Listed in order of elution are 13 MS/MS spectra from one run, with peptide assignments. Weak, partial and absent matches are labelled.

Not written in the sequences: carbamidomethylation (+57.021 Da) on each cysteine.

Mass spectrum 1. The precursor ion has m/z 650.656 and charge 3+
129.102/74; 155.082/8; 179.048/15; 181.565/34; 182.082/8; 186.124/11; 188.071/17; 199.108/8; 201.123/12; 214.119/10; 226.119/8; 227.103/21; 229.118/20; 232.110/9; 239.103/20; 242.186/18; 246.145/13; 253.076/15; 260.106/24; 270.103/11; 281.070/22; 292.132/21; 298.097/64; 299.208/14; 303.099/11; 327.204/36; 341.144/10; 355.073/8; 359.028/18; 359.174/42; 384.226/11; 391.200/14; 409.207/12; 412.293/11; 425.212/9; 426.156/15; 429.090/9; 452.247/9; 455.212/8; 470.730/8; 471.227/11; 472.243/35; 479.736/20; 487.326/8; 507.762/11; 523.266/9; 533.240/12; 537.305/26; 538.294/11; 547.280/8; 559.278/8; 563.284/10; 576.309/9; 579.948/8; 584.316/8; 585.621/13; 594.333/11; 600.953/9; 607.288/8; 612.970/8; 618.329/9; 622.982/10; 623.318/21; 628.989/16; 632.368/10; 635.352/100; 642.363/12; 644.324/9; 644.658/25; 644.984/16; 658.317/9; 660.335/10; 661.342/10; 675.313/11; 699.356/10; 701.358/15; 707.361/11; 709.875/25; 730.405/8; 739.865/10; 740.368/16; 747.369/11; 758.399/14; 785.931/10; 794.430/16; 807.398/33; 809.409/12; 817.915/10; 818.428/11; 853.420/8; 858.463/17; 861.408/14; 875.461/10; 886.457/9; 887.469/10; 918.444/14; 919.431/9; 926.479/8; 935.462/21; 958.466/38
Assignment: CRKIAEGAQ[Deamidated]QGDPLSRY (confidence 40%) / CRKIAEGAQQGDPLSRY via the M+1 peak (confidence 30%) / CRKIAEGAQQ[Deamidated]GDPLSRY (confidence 15%)
The 1 Da shift has two readings: isotope or deamidation.
Taxon: Homo sapiens
Peaks accounted for under the best match:
182.08  y1
214.12  b3-H2O^2
425.21  y3
538.29  y4
559.28  y10-H2O^2
563.28  b10-H2O^2
618.33  y5-NH3
635.35  y5
644.66  prec-H2O^3
644.98  prec-NH3^3
658.32  b12^2
730.41  a6
758.40  b6
807.40  y7
858.46  a8
886.46  b8
918.44  y8-NH3
935.46  y8

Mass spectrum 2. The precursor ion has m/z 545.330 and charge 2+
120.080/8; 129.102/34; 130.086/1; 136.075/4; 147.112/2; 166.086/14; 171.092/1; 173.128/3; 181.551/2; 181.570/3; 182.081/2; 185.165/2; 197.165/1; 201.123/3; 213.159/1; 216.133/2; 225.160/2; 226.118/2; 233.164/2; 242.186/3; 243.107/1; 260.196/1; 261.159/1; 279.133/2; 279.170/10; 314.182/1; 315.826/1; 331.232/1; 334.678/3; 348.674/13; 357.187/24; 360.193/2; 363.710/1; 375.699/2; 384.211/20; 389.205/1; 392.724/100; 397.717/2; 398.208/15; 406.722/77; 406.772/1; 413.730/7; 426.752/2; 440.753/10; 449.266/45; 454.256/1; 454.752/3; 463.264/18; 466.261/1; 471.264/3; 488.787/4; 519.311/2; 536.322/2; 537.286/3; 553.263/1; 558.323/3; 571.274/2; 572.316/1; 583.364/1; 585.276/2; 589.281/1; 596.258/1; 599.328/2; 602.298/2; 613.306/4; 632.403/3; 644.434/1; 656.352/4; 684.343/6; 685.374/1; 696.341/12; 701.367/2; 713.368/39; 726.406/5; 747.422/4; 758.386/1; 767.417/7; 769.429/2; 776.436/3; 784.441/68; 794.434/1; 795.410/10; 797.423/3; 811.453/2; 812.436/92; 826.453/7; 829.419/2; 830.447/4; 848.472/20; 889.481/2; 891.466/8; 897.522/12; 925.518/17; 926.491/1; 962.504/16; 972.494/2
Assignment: LKTDISTALK (confidence 95%)
Cleavages seen: 7 of 9
Taxon: Homo sapiens
Specificity: one end was not made by the enzyme
Peaks accounted for:
129.10  y1-H2O
130.09  y1-NH3
147.11  y1
225.16  b2-NH3
242.19  b2
260.20  y2
331.23  y3
488.79  y9^2
519.31  y5
536.32  prec-H2O^2
747.42  y7
848.47  y8

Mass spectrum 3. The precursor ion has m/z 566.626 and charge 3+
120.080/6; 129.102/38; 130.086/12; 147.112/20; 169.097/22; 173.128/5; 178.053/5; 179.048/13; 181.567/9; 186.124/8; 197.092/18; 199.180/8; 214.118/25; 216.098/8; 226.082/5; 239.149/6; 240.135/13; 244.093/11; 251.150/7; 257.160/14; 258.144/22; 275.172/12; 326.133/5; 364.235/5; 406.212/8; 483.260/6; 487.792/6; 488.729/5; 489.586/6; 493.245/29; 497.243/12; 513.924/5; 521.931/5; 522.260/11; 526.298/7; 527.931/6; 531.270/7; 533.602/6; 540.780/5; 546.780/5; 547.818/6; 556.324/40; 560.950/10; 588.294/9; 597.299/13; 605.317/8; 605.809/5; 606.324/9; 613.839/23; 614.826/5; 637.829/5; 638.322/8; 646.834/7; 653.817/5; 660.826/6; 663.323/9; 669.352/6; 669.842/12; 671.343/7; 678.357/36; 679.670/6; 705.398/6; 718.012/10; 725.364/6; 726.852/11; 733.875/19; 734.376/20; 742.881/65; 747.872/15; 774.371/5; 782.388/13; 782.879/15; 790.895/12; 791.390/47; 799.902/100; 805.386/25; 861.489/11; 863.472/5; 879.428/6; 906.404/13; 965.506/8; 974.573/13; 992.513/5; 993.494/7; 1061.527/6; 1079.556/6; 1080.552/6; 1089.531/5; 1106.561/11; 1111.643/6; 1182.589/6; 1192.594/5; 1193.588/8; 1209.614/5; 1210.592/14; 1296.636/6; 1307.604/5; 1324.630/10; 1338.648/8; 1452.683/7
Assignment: VNEEDHLRVISMQK (confidence 99%)
Cleavages seen: 13 of 13
Taxon: Homo sapiens
Specificity: one end was not made by the enzyme
Peaks accounted for:
129.10  y1-H2O
130.09  y1-NH3
147.11  y1
186.12  a2
197.09  b2-NH3
214.12  b2
216.10  internal NE-CO
226.08  internal NE-H2O
244.09  internal NE
251.15  internal HL
257.16  y2-H2O
258.14  y2-NH3
275.17  y2
326.13  b3-NH3
406.21  y3
487.79  y8^2
488.73  b8-NH3^2
493.25  y4
497.24  b8^2
533.60  y13^3
546.78  b9^2
547.82  y9-NH3^2
556.32  y9^2
560.95  prec-NH3^3
605.32  y10-NH3^2
606.32  y5
613.84  y10^2
637.83  b11-H2O^2
638.32  b11-NH3^2
646.83  b11^2
669.35  y11-H2O^2
669.84  y11-NH3^2
678.36  y11^2
705.40  y6
733.88  y12-H2O^2
734.38  y12-NH3^2
742.88  y12^2
790.90  y13-H2O^2
791.39  y13-NH3^2
799.90  y13^2
861.49  y7
974.57  y8
1111.64  y9

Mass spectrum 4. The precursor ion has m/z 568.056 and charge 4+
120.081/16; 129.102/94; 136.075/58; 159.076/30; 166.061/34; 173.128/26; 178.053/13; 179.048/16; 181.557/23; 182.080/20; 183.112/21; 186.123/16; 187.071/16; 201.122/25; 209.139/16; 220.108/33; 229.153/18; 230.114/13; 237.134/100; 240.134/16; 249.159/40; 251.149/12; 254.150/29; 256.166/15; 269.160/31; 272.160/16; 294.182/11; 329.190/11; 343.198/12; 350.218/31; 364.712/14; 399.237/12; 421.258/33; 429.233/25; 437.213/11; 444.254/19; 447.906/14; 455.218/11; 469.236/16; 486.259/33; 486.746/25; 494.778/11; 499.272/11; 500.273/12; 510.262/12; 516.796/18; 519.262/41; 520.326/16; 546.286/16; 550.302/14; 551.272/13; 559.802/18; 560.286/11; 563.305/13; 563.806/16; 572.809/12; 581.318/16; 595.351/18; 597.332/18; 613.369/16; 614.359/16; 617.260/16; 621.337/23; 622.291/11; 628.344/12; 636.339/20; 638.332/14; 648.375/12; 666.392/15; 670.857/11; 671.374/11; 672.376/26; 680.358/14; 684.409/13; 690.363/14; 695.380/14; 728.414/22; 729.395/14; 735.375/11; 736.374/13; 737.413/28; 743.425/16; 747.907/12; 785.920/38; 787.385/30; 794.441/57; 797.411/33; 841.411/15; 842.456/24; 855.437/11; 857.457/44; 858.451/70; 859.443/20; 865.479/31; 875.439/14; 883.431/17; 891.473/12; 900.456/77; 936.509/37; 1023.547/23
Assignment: DATKARLASTQQSLAEKEAHL via the M+1 peak (confidence 90%)
Cleavages seen: 8 of 20
Taxon: Homo sapiens
Peaks accounted for:
159.08  a2
187.07  b2
251.15  y2-H2O
269.16  y2
469.24  y4
499.27  y9^2
563.31  y10^2
563.81  b11-NH3^2
597.33  y5
636.34  b12^2
670.86  b13-H2O^2
797.41  y7
891.47  y16^2

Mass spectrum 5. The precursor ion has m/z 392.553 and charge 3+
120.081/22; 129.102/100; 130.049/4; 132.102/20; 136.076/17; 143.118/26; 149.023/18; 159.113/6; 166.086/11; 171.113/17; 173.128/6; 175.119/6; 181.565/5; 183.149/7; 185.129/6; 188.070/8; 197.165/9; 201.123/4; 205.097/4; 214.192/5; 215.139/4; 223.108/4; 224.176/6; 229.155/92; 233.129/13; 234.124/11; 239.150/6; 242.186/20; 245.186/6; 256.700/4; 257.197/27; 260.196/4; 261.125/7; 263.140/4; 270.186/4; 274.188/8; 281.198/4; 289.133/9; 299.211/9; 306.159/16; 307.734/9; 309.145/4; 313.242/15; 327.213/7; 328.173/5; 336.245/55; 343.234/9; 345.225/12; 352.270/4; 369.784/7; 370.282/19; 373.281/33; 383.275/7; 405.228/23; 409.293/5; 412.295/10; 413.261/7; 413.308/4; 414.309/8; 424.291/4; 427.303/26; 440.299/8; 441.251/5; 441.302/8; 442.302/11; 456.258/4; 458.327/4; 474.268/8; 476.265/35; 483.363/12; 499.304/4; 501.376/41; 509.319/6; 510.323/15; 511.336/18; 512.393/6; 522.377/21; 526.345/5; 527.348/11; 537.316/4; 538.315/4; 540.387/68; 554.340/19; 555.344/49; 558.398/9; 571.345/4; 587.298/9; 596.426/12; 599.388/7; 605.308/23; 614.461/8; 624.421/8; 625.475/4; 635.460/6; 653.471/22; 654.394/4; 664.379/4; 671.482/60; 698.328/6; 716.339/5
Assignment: KLTVEEAVRM (confidence 90%)
Cleavages seen: 7 of 9
Taxon: Homo sapiens
Specificity: one end was not made by the enzyme
Peaks accounted for:
214.19  a2
224.18  b2-H2O
242.19  b2
289.13  y2-NH3
306.16  y2
343.23  b3
405.23  y3
414.31  a4
424.29  b4-H2O
442.30  b4
476.27  y4
571.35  b5
587.30  y5-H2O
605.31  y5
716.34  y6-H2O

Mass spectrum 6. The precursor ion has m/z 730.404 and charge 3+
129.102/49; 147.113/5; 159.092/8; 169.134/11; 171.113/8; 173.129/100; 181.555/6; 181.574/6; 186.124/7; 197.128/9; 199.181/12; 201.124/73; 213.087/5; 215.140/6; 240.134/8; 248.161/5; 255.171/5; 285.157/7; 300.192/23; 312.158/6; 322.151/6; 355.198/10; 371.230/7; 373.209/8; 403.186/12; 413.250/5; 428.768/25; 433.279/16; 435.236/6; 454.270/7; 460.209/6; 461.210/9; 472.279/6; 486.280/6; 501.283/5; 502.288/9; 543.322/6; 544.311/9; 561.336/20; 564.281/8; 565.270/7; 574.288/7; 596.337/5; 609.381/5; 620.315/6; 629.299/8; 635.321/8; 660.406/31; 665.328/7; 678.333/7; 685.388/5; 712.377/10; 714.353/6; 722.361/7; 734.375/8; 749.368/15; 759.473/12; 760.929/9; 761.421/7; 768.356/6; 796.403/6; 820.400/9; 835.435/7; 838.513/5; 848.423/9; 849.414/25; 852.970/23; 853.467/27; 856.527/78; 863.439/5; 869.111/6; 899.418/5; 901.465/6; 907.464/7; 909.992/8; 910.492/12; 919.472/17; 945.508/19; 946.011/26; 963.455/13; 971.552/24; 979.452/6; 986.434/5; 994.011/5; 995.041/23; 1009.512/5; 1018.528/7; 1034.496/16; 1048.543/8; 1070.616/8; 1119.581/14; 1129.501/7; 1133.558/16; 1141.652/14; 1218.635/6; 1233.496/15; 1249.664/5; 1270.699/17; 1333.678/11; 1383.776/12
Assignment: SLVANPSHLEAVDPVVQGKTK (confidence 99%)
Cleavages seen: 17 of 20
Taxon: Homo sapiens
Specificity: one end was not made by the enzyme
Peaks accounted for:
129.10  y1-H2O
147.11  y1
169.13  internal PV-CO
171.11  internal VA
173.13  a2
186.12  internal GK
197.13  internal PV
201.12  b2
213.09  internal DP
248.16  y2
285.16  internal VAN
300.19  b3
312.16  internal VDP
322.15  internal PSH
371.23  b4
413.25  internal VQGK
428.77  y8^2
433.28  y4
435.24  internal PSHL
486.28  y9^2
543.32  y5-H2O
544.31  y5-NH3
561.34  y5
564.28  internal PSHLE
660.41  y6
759.47  y7
760.93  y14^2
838.51  y8-H2O
852.97  y16^2
853.47  y16^2 iso1
856.53  y8
909.99  y17^2
910.49  y17^2 iso1
945.51  y18^2
946.01  y18^2 iso1
971.55  y9
995.04  y19^2
1048.54  b10
1070.62  y10
1119.58  b11
1141.65  y11
1270.70  y12
1333.68  b13
1383.78  y13

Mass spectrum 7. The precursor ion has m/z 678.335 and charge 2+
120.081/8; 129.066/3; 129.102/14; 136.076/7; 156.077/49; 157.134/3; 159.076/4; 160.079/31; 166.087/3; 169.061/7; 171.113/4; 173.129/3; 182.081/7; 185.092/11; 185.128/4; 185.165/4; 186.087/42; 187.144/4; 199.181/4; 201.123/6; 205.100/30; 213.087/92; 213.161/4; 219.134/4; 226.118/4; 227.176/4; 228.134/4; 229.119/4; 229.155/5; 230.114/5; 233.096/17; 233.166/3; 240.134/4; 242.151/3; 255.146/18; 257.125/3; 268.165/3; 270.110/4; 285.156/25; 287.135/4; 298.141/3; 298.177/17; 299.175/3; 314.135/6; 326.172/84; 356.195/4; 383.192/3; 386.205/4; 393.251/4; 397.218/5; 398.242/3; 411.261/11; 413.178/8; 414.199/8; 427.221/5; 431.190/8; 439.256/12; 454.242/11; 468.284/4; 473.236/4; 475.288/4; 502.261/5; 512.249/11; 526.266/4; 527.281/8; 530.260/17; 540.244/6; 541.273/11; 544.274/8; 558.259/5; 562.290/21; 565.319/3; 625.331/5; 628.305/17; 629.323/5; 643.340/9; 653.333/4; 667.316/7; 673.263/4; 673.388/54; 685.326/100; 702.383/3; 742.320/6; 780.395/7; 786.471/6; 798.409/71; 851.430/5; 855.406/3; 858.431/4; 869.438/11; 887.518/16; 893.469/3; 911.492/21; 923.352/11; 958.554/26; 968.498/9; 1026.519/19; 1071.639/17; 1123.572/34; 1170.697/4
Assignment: MTPDILGSSGAAVH (confidence 99%)
Cleavages seen: 11 of 13
Taxon: Homo sapiens
Specificity: one end was not made by the enzyme
Peaks accounted for:
156.08  y1
205.10  a2
233.10  b2
242.15  internal AAV
255.15  y2
287.14  internal SGAA
314.14  internal TPD
326.17  internal PDI
397.22  y4
427.22  internal TPDI
439.26  internal PDIL
454.24  y5
540.24  b5-H2O
541.27  y6
558.26  b5
562.29  y12^2
628.31  y7
653.33  b6-H2O
667.32  y8-H2O
685.33  y8
780.40  y9-H2O
798.41  y9
911.49  y10
1026.52  y11
1123.57  y12

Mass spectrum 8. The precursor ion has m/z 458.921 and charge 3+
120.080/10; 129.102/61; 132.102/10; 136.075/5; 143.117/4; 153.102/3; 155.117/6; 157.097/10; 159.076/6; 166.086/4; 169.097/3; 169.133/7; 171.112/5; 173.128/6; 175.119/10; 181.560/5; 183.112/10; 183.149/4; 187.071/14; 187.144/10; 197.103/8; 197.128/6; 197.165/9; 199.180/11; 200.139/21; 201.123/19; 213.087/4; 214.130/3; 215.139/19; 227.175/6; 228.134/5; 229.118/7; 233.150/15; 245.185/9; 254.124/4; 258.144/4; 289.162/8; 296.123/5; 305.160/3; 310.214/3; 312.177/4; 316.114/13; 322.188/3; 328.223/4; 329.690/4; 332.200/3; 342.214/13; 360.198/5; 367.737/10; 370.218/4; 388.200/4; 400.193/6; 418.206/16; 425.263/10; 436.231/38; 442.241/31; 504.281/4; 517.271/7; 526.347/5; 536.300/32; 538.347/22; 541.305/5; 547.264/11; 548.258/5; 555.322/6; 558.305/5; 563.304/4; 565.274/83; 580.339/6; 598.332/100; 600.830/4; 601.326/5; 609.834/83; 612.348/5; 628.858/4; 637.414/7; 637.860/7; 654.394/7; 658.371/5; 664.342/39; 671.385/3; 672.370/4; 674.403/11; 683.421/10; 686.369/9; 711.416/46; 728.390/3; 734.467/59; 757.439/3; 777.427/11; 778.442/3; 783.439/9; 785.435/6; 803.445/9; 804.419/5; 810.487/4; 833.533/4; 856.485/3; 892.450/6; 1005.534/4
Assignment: GVGRIDIVENRF (confidence 99%)
Cleavages seen: 9 of 11
Taxon: Homo sapiens
Specificity: one end was not made by the enzyme
Peaks accounted for:
120.08  imm(F)
129.10  a2
157.10  b2
166.09  y1
201.12  internal ID-CO
214.13  internal GR
229.12  internal ID
233.15  b5-H2O^2
305.16  y2-NH3
322.19  y2
370.22  b4
400.19  internal ENR
436.23  y3
442.24  internal GRID
547.26  y4-H2O
565.27  y4
598.33  b6
600.83  y10-H2O^2
601.33  y10-NH3^2
609.83  y10^2
664.34  y5
683.42  a7
711.42  b7
777.43  y6
810.49  b8
892.45  y7
1005.53  y8

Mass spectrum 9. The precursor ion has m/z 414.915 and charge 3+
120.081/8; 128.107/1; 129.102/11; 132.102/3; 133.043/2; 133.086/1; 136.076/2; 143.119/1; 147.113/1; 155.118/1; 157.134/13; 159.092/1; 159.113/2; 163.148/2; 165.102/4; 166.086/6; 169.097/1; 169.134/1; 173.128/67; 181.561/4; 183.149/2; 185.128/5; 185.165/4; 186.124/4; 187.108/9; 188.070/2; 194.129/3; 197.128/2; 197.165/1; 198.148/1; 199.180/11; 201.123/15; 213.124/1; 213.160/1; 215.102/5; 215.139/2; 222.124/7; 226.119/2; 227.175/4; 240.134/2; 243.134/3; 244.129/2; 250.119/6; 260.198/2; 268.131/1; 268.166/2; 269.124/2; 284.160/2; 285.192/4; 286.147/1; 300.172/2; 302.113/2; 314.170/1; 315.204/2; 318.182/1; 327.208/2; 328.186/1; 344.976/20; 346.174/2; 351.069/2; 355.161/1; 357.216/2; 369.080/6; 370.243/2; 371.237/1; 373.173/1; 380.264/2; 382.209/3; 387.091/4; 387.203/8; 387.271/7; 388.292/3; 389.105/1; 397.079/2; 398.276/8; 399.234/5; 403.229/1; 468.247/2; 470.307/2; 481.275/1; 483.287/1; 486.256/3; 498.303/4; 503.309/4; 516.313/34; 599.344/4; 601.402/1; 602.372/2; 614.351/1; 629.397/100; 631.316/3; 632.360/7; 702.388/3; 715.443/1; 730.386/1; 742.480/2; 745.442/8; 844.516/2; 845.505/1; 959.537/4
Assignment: ALVDVIEDKLK (confidence 80%) / ALVDVLEDKLK (confidence 10%)
The sequence fits with Ile and with Leu.
Peaks accounted for under the best match:
129.10  y1-H2O
147.11  y1
157.13  a2
185.13  b2
260.20  y2
388.29  y3
503.31  y4
614.35  y5-H2O
632.36  y5
745.44  y6
844.52  y7
959.54  y8

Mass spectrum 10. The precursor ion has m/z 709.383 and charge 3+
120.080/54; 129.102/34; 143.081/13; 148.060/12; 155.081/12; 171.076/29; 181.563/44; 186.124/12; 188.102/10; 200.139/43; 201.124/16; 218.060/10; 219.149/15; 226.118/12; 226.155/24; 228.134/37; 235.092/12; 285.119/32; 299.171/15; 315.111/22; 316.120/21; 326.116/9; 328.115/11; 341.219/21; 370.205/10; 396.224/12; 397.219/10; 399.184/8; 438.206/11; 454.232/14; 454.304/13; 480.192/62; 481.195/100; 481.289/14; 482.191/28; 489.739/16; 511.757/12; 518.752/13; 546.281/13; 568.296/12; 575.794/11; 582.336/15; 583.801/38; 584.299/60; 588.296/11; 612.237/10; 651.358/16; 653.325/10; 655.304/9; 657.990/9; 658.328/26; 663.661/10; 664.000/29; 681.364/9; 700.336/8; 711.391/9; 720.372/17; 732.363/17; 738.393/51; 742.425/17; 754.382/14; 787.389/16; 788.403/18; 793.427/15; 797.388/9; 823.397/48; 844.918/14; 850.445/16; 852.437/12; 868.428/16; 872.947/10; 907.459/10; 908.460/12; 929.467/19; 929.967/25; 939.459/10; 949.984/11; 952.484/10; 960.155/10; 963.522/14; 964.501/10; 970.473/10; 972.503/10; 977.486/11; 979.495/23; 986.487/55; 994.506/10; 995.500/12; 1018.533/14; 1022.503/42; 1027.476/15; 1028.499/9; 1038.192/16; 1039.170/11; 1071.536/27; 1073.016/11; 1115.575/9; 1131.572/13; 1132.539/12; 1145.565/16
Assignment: NIIIVAEGAIDTQNKPITSE (confidence 90%)
Cleavages seen: 9 of 19
Taxon: Homo sapiens
Specificity: one end was not made by the enzyme
Peaks accounted for:
148.06  y1
200.14  a2
228.13  b2
235.09  y2
341.22  b3
454.30  b4
546.28  y5
787.39  y15^2
788.40  y7
1132.54  y10

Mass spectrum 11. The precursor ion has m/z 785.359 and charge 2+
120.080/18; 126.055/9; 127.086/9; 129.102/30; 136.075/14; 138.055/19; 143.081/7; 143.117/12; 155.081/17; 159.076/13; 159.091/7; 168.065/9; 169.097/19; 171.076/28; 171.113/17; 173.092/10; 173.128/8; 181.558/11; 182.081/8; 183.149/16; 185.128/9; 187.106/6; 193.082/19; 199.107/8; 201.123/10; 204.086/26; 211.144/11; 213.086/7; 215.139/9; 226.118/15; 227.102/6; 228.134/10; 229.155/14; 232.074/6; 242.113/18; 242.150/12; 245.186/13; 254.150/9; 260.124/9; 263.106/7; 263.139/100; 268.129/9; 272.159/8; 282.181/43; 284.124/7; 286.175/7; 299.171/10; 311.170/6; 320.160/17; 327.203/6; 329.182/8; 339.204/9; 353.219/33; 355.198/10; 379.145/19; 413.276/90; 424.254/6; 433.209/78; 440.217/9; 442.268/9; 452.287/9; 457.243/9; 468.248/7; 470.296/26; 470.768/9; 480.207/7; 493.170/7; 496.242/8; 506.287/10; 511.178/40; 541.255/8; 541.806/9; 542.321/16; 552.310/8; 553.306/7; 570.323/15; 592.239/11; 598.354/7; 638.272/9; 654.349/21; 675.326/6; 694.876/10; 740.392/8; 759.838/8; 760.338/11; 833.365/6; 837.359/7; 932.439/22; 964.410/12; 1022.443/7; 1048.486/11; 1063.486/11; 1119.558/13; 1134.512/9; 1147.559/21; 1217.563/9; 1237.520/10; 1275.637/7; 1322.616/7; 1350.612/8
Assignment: VALDFEQEMATAASS (confidence 75%)
Peaks accounted for:
120.08  imm(F)
143.12  a2
171.11  b2
193.08  y2
638.27  y7
675.33  b6
932.44  b8
1063.49  b9
1134.51  b10
1217.56  b11-H2O

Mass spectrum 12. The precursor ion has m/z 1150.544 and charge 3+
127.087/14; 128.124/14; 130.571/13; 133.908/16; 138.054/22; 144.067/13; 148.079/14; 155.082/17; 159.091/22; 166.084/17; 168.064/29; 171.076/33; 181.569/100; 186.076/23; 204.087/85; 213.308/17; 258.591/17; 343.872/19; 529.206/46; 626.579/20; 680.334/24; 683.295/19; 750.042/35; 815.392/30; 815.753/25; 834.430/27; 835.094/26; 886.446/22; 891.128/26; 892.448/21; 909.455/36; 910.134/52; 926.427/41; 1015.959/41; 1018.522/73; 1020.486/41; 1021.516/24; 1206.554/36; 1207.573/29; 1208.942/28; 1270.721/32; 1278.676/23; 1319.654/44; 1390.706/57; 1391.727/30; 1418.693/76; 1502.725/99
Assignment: VSSSRYPDQWIVPGGGMEPEEEPGGAAVREVY via the M+1 peak (confidence 90%)
Cleavages seen: 8 of 31
Peaks accounted for:
159.09  imm(W)
529.21  internal PGGGME
680.33  b6
815.39  b15^2
1015.96  y20^2
1018.52  y10
1020.49  b9
1206.55  b10
1319.65  b11
1390.71  a12
1418.69  b12
1502.73  y14

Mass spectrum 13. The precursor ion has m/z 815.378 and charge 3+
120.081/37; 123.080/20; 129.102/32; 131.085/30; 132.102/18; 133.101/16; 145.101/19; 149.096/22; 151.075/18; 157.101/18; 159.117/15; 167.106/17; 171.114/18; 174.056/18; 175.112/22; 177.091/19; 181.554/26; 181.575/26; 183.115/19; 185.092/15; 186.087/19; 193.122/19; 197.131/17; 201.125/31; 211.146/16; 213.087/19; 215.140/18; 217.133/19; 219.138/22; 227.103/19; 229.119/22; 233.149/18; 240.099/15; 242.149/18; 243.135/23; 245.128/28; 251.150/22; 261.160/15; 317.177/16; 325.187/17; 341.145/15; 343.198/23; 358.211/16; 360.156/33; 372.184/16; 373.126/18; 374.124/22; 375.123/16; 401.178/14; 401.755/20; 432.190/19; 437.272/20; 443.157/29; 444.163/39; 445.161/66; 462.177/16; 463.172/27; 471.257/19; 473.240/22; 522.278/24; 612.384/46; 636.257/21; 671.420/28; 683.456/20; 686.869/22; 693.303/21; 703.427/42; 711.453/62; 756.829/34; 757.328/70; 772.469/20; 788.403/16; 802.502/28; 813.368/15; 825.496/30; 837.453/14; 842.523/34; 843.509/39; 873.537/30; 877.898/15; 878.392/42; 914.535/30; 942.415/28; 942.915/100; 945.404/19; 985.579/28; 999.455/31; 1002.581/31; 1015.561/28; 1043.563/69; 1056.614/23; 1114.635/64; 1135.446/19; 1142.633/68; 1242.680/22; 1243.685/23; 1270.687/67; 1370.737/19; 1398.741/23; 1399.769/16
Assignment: REDSMADNSQHLQIEELMNAL (confidence 60%)
Peaks accounted for:
132.10  y1
401.18  b3
636.26  b11^2
756.83  b13^2
813.37  b14^2
877.90  b15^2
942.42  b16^2

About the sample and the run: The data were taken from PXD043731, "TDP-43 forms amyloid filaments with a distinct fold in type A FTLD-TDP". Sample: Homo sapiens. The peptides come from proteins digested with chymotrypsin. Fragmentation by HCD; spectra measured on Orbitrap Eclipse.